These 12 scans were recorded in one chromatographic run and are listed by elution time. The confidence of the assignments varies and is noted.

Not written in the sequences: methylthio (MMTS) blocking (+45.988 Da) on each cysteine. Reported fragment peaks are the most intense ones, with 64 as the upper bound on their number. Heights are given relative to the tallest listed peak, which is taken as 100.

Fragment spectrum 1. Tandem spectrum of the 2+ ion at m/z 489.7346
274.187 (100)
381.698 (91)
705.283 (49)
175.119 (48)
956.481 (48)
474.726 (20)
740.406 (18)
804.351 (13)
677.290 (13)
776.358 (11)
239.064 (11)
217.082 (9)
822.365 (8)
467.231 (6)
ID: SEIHSEVR + a sodium ion in place of a proton (+21.982 Da) (site open)
How sure: highly likely
Fragment annotation:
274.187 (100) "y2"
381.698 (91) "y6++"
705.283 (49) "b6"
175.119 (48) "y1"
956.481 (48) "n/a"
474.726 (20) "n/a"
740.406 (18) "n/a"
804.351 (13) "b7"
677.290 (13) "a6"
776.358 (11) "a7"
239.064 (11) "internal SE(+21.98)"
217.082 (9) "b2"
822.365 (8) "n/a"
467.231 (6) "n/a"

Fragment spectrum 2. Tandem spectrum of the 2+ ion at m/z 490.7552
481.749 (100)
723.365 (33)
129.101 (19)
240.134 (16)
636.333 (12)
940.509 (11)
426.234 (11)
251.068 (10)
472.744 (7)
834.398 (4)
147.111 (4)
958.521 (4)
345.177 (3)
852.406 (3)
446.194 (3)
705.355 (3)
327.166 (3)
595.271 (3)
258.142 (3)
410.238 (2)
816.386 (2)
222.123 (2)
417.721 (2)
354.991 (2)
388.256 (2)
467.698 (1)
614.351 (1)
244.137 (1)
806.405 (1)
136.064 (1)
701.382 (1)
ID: EKSPELGAK and a sodium ion in place of a proton (+21.982 Da), position not fixed by the fragments
How sure: highly likely
Fragment annotation:
481.749 (100) "precursor-H2O++"
723.365 (33) "y7"
129.101 (19) "y1-H2O"
240.134 (16) "b2-H2O"
636.333 (12) "y6"
940.509 (11) "n/a"
426.234 (11) "y8++"
251.068 (10) "n/a"
472.744 (7) "n/a"
834.398 (4) "b8"
147.111 (4) "y1"
958.521 (4) "n/a"
345.177 (3) "b3"
852.406 (3) "n/a"
446.194 (3) "n/a"
705.355 (3) "y7-H2O"
327.166 (3) "b3-H2O"
595.271 (3) "n/a"
258.142 (3) "b2"
410.238 (2) "n/a"
816.386 (2) "b8-H2O"
222.123 (2) "n/a"
417.721 (2) "y8-NH3++"
354.991 (2) "n/a"
388.256 (2) "y4"
467.698 (1) "n/a"
614.351 (1) "n/a"
244.137 (1) "n/a"
806.405 (1) "a8"
136.064 (1) "n/a"
701.382 (1) "n/a"

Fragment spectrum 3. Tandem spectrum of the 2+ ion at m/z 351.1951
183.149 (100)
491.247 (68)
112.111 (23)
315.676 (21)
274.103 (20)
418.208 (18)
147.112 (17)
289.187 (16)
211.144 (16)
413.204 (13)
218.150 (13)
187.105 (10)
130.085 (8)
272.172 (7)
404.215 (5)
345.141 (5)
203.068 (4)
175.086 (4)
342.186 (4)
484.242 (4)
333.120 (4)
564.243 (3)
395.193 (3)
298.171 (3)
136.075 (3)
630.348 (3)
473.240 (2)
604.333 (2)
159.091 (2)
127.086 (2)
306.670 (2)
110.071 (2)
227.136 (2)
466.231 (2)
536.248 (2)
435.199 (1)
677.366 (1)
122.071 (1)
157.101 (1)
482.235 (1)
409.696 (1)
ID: (+26.02)-ALSDAAK
How sure: more likely than not
Fragment annotation:
183.149 (100) "a2"
491.247 (68) "y5"
112.111 (23) "n/a"
315.676 (21) "n/a"
274.103 (20) "internal SDA"
418.208 (18) "n/a"
147.112 (17) "y1"
289.187 (16) "y3"
211.144 (16) "b2"
413.204 (13) "b4"
218.150 (13) "y2"
187.105 (10) "n/a"
130.085 (8) "y1-NH3"
272.172 (7) "n/a"
404.215 (5) "y4"
345.141 (5) "internal SDAA"
203.068 (4) "internal SD"
175.086 (4) "n/a"
342.186 (4) "precursor-H2O++"
484.242 (4) "b5"
333.120 (4) "n/a"
564.243 (3) "n/a"
395.193 (3) "b4-H2O"
298.171 (3) "n/a"
136.075 (3) "n/a"
630.348 (3) "n/a"
473.240 (2) "y5-H2O"
604.333 (2) "y6"
159.091 (2) "n/a"
127.086 (2) "n/a"
306.670 (2) "n/a"
110.071 (2) "n/a"
227.136 (2) "n/a"
466.231 (2) "b5-H2O"
536.248 (2) "n/a"
435.199 (1) "n/a"
677.366 (1) "n/a"
122.071 (1) "n/a"
157.101 (1) "n/a"
482.235 (1) "n/a"
409.696 (1) "n/a"

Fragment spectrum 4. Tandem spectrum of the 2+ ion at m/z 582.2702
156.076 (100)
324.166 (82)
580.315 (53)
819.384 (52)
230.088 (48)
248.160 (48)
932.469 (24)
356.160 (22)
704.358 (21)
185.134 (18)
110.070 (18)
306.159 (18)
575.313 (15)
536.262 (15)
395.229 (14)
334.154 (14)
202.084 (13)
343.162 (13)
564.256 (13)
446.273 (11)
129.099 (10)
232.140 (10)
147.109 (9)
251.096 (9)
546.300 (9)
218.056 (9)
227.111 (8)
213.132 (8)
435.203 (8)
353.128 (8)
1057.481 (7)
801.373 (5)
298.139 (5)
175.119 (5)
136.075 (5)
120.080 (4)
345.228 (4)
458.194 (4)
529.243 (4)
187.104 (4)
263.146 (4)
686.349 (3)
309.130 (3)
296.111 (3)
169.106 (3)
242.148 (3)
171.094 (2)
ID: NDLDEETIGR via the M+2 peak
How sure: highly likely
Fragment annotation:
156.076 (100) "n/a"
324.166 (82) "n/a"
580.315 (53) "n/a"
819.384 (52) "y7"
230.088 (48) "n/a"
248.160 (48) "n/a"
932.469 (24) "y8"
356.160 (22) "n/a"
704.358 (21) "y6"
185.134 (18) "n/a"
110.070 (18) "n/a"
306.159 (18) "n/a"
575.313 (15) "y5"
536.262 (15) "n/a"
395.229 (14) "n/a"
334.154 (14) "n/a"
202.084 (13) "a2"
343.162 (13) "b3"
564.256 (13) "n/a"
446.273 (11) "y4"
129.099 (10) "n/a"
232.140 (10) "y2"
147.109 (9) "n/a"
251.096 (9) "n/a"
546.300 (9) "n/a"
218.056 (9) "n/a"
227.111 (8) "n/a"
213.132 (8) "n/a"
435.203 (8) "n/a"
353.128 (8) "n/a"
1057.481 (7) "n/a"
801.373 (5) "y7-H2O"
298.139 (5) "n/a"
175.119 (5) "y1"
136.075 (5) "n/a"
120.080 (4) "n/a"
345.228 (4) "y3"
458.194 (4) "b4"
529.243 (4) "n/a"
187.104 (4) "n/a"
263.146 (4) "n/a"
686.349 (3) "y6-H2O"
309.130 (3) "n/a"
296.111 (3) "n/a"
169.106 (3) "n/a"
242.148 (3) "n/a"
171.094 (2) "n/a"

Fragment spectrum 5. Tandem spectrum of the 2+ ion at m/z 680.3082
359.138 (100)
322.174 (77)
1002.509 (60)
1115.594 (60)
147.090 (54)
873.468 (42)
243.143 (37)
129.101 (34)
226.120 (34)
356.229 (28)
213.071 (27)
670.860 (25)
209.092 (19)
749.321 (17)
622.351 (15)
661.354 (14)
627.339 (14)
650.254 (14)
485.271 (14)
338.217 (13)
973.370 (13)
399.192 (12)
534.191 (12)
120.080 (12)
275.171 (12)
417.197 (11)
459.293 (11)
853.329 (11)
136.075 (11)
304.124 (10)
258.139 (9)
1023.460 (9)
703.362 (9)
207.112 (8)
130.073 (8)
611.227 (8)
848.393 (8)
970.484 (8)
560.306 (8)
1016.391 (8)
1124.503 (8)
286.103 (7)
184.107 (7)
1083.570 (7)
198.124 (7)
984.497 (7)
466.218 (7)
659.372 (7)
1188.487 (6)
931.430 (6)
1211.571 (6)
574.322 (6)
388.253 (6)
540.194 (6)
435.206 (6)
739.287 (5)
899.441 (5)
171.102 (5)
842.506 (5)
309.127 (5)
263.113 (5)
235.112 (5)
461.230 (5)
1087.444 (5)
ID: FSTCSQVVENAK via the M+1 peak
How sure: more likely than not
Fragment annotation:
359.138 (100) "n/a"
322.174 (77) "n/a"
1002.509 (60) "n/a"
1115.594 (60) "n/a"
147.090 (54) "n/a"
873.468 (42) "n/a"
243.143 (37) "n/a"
129.101 (34) "y1-H2O"
226.120 (34) "n/a"
356.229 (28) "n/a"
213.071 (27) "n/a"
670.860 (25) "n/a"
209.092 (19) "n/a"
749.321 (17) "n/a"
622.351 (15) "n/a"
661.354 (14) "n/a"
627.339 (14) "n/a"
650.254 (14) "n/a"
485.271 (14) "n/a"
338.217 (13) "n/a"
973.370 (13) "n/a"
399.192 (12) "n/a"
534.191 (12) "n/a"
120.080 (12) "immonium F"
275.171 (12) "n/a"
417.197 (11) "n/a"
459.293 (11) "n/a"
853.329 (11) "n/a"
136.075 (11) "n/a"
304.124 (10) "n/a"
258.139 (9) "n/a"
1023.460 (9) "y9"
703.362 (9) "n/a"
207.112 (8) "a2"
130.073 (8) "n/a"
611.227 (8) "n/a"
848.393 (8) "n/a"
970.484 (8) "n/a"
560.306 (8) "y5"
1016.391 (8) "n/a"
1124.503 (8) "y10"
286.103 (7) "n/a"
184.107 (7) "n/a"
1083.570 (7) "n/a"
198.124 (7) "n/a"
984.497 (7) "n/a"
466.218 (7) "n/a"
659.372 (7) "y6"
1188.487 (6) "n/a"
931.430 (6) "n/a"
1211.571 (6) "n/a"
574.322 (6) "n/a"
388.253 (6) "n/a"
540.194 (6) "n/a"
435.206 (6) "n/a"
739.287 (5) "n/a"
899.441 (5) "n/a"
171.102 (5) "n/a"
842.506 (5) "n/a"
309.127 (5) "n/a"
263.113 (5) "n/a"
235.112 (5) "b2"
461.230 (5) "y4"
1087.444 (5) "n/a"

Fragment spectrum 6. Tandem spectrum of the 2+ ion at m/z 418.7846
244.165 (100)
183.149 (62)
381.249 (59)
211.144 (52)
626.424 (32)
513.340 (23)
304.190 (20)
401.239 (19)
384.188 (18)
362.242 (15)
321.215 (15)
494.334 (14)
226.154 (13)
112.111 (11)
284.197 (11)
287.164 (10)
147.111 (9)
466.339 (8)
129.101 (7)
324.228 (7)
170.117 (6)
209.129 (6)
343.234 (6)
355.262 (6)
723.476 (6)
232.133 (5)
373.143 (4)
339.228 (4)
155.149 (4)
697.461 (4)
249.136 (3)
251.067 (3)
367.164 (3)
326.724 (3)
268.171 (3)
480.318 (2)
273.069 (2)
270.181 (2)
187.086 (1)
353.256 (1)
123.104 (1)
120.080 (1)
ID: (+26.02)-LALGLVPK
How sure: highly likely
Fragment annotation:
244.165 (100) "y2"
183.149 (62) "a2"
381.249 (59) "b4"
211.144 (52) "b2"
626.424 (32) "y6"
513.340 (23) "y5"
304.190 (20) "n/a"
401.239 (19) "n/a"
384.188 (18) "n/a"
362.242 (15) "n/a"
321.215 (15) "n/a"
494.334 (14) "b5"
226.154 (13) "y2-H2O"
112.111 (11) "a1"
284.197 (11) "internal LGL"
287.164 (10) "n/a"
147.111 (9) "y1"
466.339 (8) "a5"
129.101 (7) "y1-H2O"
324.228 (7) "b3"
170.117 (6) "n/a"
209.129 (6) "n/a"
343.234 (6) "y3"
355.262 (6) "n/a"
723.476 (6) "n/a"
232.133 (5) "n/a"
373.143 (4) "n/a"
339.228 (4) "n/a"
155.149 (4) "n/a"
697.461 (4) "y7"
249.136 (3) "n/a"
251.067 (3) "n/a"
367.164 (3) "n/a"
326.724 (3) "n/a"
268.171 (3) "n/a"
480.318 (2) "n/a"
273.069 (2) "n/a"
270.181 (2) "internal GLV"
187.086 (1) "n/a"
353.256 (1) "a4"
123.104 (1) "n/a"
120.080 (1) "n/a"

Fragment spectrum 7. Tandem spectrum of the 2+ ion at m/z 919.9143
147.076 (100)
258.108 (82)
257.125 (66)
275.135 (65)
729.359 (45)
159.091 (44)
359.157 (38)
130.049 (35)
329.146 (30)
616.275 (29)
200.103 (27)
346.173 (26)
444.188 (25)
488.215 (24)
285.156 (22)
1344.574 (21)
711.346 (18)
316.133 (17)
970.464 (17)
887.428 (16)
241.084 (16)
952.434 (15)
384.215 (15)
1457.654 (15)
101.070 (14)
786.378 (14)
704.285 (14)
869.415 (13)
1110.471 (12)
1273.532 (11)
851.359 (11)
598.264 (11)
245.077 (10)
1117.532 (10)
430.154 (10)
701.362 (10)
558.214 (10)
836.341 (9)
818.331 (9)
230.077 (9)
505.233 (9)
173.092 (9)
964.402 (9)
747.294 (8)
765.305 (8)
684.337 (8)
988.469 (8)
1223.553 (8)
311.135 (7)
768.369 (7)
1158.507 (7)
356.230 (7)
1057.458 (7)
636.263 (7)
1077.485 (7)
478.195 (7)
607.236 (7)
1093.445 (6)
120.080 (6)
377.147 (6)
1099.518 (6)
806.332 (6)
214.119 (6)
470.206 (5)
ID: TAWEQLGTTFNDEAQQ
How sure: almost certain
Fragment annotation:
147.076 (100) "y1"
258.108 (82) "y2-NH3"
257.125 (66) "y2-H2O"
275.135 (65) "y2"
729.359 (45) "b6"
159.091 (44) "immonium W"
359.157 (38) "n/a"
130.049 (35) "y1-NH3"
329.146 (30) "y3-NH3"
616.275 (29) "b5"
200.103 (27) "internal AQ"
346.173 (26) "y3"
444.188 (25) "internal WEQ"
488.215 (24) "b4"
285.156 (22) "n/a"
1344.574 (21) "n/a"
711.346 (18) "b6-H2O"
316.133 (17) "n/a"
970.464 (17) "b9-H2O"
887.428 (16) "b8"
241.084 (16) "n/a"
952.434 (15) "n/a"
384.215 (15) "n/a"
1457.654 (15) "n/a"
101.070 (14) "immonium Q"
786.378 (14) "b7"
704.285 (14) "y6"
869.415 (13) "b8-H2O"
1110.471 (12) "y10"
1273.532 (11) "n/a"
851.359 (11) "y7"
598.264 (11) "b5-H2O"
245.077 (10) "internal DE"
1117.532 (10) "b10-H2O"
430.154 (10) "internal NDEA"
701.362 (10) "a6"
558.214 (10) "n/a"
836.341 (9) "n/a"
818.331 (9) "n/a"
230.077 (9) "internal ND"
505.233 (9) "n/a"
173.092 (9) "b2"
964.402 (9) "n/a"
747.294 (8) "n/a"
765.305 (8) "n/a"
684.337 (8) "n/a"
988.469 (8) "b9"
1223.553 (8) "y11"
311.135 (7) "n/a"
768.369 (7) "b7-H2O"
1158.507 (7) "n/a"
356.230 (7) "n/a"
1057.458 (7) "n/a"
636.263 (7) "n/a"
1077.485 (7) "n/a"
478.195 (7) "internal TFND"
607.236 (7) "n/a"
1093.445 (6) "y10-NH3"
120.080 (6) "immonium F"
377.147 (6) "internal FND"
1099.518 (6) "n/a"
806.332 (6) "n/a"
214.119 (6) "n/a"
470.206 (5) "b4-H2O"

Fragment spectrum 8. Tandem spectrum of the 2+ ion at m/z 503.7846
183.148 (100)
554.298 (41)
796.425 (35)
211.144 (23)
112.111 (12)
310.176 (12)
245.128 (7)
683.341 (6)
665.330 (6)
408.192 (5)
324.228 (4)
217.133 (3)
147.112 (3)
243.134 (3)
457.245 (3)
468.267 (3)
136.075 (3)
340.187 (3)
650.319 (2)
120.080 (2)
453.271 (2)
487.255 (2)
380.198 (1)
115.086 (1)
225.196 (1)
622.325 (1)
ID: (+26.02)-AILEPFYK
How sure: more likely than not
Fragment annotation:
183.148 (100) "a2"
554.298 (41) "y4"
796.425 (35) "y6"
211.144 (23) "b2"
112.111 (12) "n/a"
310.176 (12) "y2"
245.128 (7) "internal PF"
683.341 (6) "y5"
665.330 (6) "y5-H2O"
408.192 (5) "internal PFY"
324.228 (4) "b3"
217.133 (3) "internal PF-CO"
147.112 (3) "y1"
243.134 (3) "internal LE"
457.245 (3) "y3"
468.267 (3) "n/a"
136.075 (3) "immonium Y"
340.187 (3) "internal LEP"
650.319 (2) "n/a"
120.080 (2) "immonium F"
453.271 (2) "b4"
487.255 (2) "internal LEPF"
380.198 (1) "n/a"
115.086 (1) "n/a"
225.196 (1) "n/a"
622.325 (1) "n/a"

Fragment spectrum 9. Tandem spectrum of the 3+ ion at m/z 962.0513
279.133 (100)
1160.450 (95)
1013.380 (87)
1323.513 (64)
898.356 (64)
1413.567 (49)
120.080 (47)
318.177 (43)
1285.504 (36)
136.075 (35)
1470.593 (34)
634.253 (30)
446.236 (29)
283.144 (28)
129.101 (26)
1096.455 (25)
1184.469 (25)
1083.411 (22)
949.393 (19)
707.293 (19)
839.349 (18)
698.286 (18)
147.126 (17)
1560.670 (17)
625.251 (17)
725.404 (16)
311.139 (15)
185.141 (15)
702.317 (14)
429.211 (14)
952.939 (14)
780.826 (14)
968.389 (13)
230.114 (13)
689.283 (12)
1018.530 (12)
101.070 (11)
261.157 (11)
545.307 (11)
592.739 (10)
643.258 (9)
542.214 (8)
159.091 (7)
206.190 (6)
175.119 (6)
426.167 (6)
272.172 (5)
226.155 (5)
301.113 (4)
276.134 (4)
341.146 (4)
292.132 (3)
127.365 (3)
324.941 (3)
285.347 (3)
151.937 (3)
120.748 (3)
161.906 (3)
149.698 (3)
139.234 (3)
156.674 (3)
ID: KPSFCTEEDTTQFYFDGCM(+15.99)VQGNK via the M+1 peak
How sure: almost certain
Fragment annotation:
279.133 (100) "n/a"
1160.450 (95) "y10"
1013.380 (87) "y9"
1323.513 (64) "y11"
898.356 (64) "y8"
1413.567 (49) "b12"
120.080 (47) "immonium F"
318.177 (43) "y3"
1285.504 (36) "b11"
136.075 (35) "immonium Y"
1470.593 (34) "y12"
634.253 (30) "b11-H2O++"
446.236 (29) "y4"
283.144 (28) "internal FY-CO"
129.101 (26) "y1-H2O"
1096.455 (25) "y10-CH4SO"
1184.469 (25) "b10"
1083.411 (22) "b9"
949.393 (19) "y16-H2O++"
707.293 (19) "b12++"
839.349 (18) "b7"
698.286 (18) "b12-H2O++"
147.126 (17) "n/a"
1560.670 (17) "n/a"
625.251 (17) "n/a"
725.404 (16) "n/a"
311.139 (15) "internal FY"
185.141 (15) "n/a"
702.317 (14) "n/a"
429.211 (14) "y4-NH3"
952.939 (14) "n/a"
780.826 (14) "b13++"
968.389 (13) "b8"
230.114 (13) "internal TQ"
689.283 (12) "n/a"
1018.530 (12) "n/a"
101.070 (11) "immonium Q"
261.157 (11) "y2"
545.307 (11) "y5"
592.739 (10) "b10++"
643.258 (9) "b11++"
542.214 (8) "b9++"
159.091 (7) "n/a"
206.190 (6) "n/a"
175.119 (6) "n/a"
426.167 (6) "internal YFD"
272.172 (5) "n/a"
226.155 (5) "b2"
301.113 (4) "n/a"
276.134 (4) "internal QF"
341.146 (4) "n/a"
292.132 (3) "n/a"
127.365 (3) "n/a"
324.941 (3) "n/a"
285.347 (3) "n/a"
151.937 (3) "n/a"
120.748 (3) "n/a"
161.906 (3) "n/a"
149.698 (3) "n/a"
139.234 (3) "n/a"
156.674 (3) "n/a"

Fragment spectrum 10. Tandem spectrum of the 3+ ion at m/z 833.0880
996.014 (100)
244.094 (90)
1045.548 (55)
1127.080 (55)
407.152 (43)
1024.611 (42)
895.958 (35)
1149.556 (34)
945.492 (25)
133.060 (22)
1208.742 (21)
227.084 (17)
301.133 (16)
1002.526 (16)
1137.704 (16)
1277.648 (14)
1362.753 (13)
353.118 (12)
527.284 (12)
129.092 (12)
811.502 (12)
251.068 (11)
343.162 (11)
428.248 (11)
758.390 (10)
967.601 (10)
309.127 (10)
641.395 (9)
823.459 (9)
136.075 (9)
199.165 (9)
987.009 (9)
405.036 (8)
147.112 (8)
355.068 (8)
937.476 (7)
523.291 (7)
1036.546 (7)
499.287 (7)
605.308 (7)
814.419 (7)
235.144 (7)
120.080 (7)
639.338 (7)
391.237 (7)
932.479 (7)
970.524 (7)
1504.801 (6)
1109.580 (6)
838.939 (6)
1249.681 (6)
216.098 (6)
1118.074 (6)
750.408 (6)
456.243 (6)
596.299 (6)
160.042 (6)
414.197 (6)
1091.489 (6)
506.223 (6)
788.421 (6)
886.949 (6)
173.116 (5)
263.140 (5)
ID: DQYVTVNTANIKPDWLDQFTK via the M+1 peak
How sure: almost certain
Fragment annotation:
996.014 (100) "y17++"
244.094 (90) "b2"
1045.548 (55) "y18++"
1127.080 (55) "y19++"
407.152 (43) "b3"
1024.611 (42) "n/a"
895.958 (35) "y15++"
1149.556 (34) "y9"
945.492 (25) "y16++"
133.060 (22) "n/a"
1208.742 (21) "n/a"
227.084 (17) "n/a"
301.133 (16) "n/a"
1002.526 (16) "n/a"
1137.704 (16) "n/a"
1277.648 (14) "y10"
1362.753 (13) "n/a"
353.118 (12) "n/a"
527.284 (12) "n/a"
129.092 (12) "n/a"
811.502 (12) "n/a"
251.068 (11) "n/a"
343.162 (11) "n/a"
428.248 (11) "n/a"
758.390 (10) "n/a"
967.601 (10) "n/a"
309.127 (10) "n/a"
641.395 (9) "n/a"
823.459 (9) "n/a"
136.075 (9) "immonium Y"
199.165 (9) "n/a"
987.009 (9) "y17-H2O++"
405.036 (8) "n/a"
147.112 (8) "y1"
355.068 (8) "n/a"
937.476 (7) "y7"
523.291 (7) "y4"
1036.546 (7) "y18-H2O++"
499.287 (7) "n/a"
605.308 (7) "n/a"
814.419 (7) "n/a"
235.144 (7) "internal YV-CO"
120.080 (7) "immonium F"
639.338 (7) "y10++"
391.237 (7) "n/a"
932.479 (7) "n/a"
970.524 (7) "n/a"
1504.801 (6) "y12"
1109.580 (6) "n/a"
838.939 (6) "y14++"
1249.681 (6) "n/a"
216.098 (6) "a2"
1118.074 (6) "y19-H2O++"
750.408 (6) "n/a"
456.243 (6) "n/a"
596.299 (6) "n/a"
160.042 (6) "n/a"
414.197 (6) "n/a"
1091.489 (6) "n/a"
506.223 (6) "b4"
788.421 (6) "y13++"
886.949 (6) "y15-H2O++"
173.116 (5) "n/a"
263.140 (5) "internal YV"

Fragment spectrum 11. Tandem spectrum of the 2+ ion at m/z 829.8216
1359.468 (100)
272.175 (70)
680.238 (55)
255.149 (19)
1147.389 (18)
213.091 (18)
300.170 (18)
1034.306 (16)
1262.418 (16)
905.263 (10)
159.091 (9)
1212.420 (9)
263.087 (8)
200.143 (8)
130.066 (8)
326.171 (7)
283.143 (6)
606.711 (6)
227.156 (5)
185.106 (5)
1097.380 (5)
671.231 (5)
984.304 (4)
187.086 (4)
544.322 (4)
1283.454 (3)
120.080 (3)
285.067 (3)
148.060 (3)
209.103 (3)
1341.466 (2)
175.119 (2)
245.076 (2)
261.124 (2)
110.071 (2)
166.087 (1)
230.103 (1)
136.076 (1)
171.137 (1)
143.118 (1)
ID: WLPDIECNDEIDE, carrying a sodium ion in place of a proton (+21.982 Da) at an undetermined site
How sure: highly likely
Fragment annotation:
1359.468 (100) "y11"
272.175 (70) "a2"
680.238 (55) "n/a"
255.149 (19) "n/a"
1147.389 (18) "y9"
213.091 (18) "n/a"
300.170 (18) "b2"
1034.306 (16) "y8"
1262.418 (16) "y10"
905.263 (10) "y7"
159.091 (9) "immonium W"
1212.420 (9) "n/a"
263.087 (8) "y2"
200.143 (8) "n/a"
130.066 (8) "n/a"
326.171 (7) "internal LPD"
283.143 (6) "n/a"
606.711 (6) "n/a"
227.156 (5) "n/a"
185.106 (5) "n/a"
1097.380 (5) "n/a"
671.231 (5) "n/a"
984.304 (4) "n/a"
187.086 (4) "n/a"
544.322 (4) "n/a"
1283.454 (3) "n/a"
120.080 (3) "n/a"
285.067 (3) "n/a"
148.060 (3) "y1"
209.103 (3) "n/a"
1341.466 (2) "y11-H2O"
175.119 (2) "n/a"
245.076 (2) "y2-H2O"
261.124 (2) "n/a"
110.071 (2) "n/a"
166.087 (1) "n/a"
230.103 (1) "n/a"
136.076 (1) "n/a"
171.137 (1) "n/a"
143.118 (1) "n/a"

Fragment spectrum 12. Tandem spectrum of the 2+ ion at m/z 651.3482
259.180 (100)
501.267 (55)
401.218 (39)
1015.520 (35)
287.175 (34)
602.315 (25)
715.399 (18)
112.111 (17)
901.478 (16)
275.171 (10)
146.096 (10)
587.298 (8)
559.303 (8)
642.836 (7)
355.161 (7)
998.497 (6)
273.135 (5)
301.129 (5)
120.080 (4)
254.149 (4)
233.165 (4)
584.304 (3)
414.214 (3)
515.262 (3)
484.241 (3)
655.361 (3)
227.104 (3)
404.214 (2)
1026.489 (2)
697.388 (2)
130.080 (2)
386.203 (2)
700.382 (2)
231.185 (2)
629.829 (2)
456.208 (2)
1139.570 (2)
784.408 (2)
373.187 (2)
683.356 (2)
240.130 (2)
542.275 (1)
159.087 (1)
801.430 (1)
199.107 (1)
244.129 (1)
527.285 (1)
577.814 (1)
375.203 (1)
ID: (+26.02)-FLNWLTPEQK
How sure: more likely than not
Fragment annotation:
259.180 (100) "a2"
501.267 (55) "y4"
401.218 (39) "b3"
1015.520 (35) "y8"
287.175 (34) "b2"
602.315 (25) "y5"
715.399 (18) "y6"
112.111 (17) "n/a"
901.478 (16) "y7"
275.171 (10) "y2"
146.096 (10) "a1"
587.298 (8) "b4"
559.303 (8) "a4"
642.836 (7) "precursor-NH3++"
355.161 (7) "internal PEQ"
998.497 (6) "y8-NH3"
273.135 (5) "internal NW-CO"
301.129 (5) "internal NW"
120.080 (4) "immonium F"
254.149 (4) "n/a"
233.165 (4) "n/a"
584.304 (3) "y5-H2O"
414.214 (3) "internal LNW"
515.262 (3) "internal NWLT"
484.241 (3) "y4-NH3"
655.361 (3) "n/a"
227.104 (3) "internal PE"
404.214 (2) "y3"
1026.489 (2) "n/a"
697.388 (2) "y6-H2O"
130.080 (2) "n/a"
386.203 (2) "y3-H2O"
700.382 (2) "b5"
231.185 (2) "n/a"
629.829 (2) "n/a"
456.208 (2) "internal TPEQ"
1139.570 (2) "n/a"
784.408 (2) "b6-NH3"
373.187 (2) "n/a"
683.356 (2) "b5-NH3"
240.130 (2) "n/a"
542.275 (1) "n/a"
159.087 (1) "n/a"
801.430 (1) "b6"
199.107 (1) "internal TP"
244.129 (1) "n/a"
527.285 (1) "n/a"
577.814 (1) "n/a"
375.203 (1) "n/a"

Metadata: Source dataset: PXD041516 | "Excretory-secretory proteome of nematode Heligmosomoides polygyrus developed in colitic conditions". Sample species: Heligmosomoides polygyrus bakeri. The sample: material: excretory-secretory products; time: L4 stage (6 days post infection). Proteolysis was carried out with trypsin. Instrument for these spectra: LTQ Orbitrap Elite.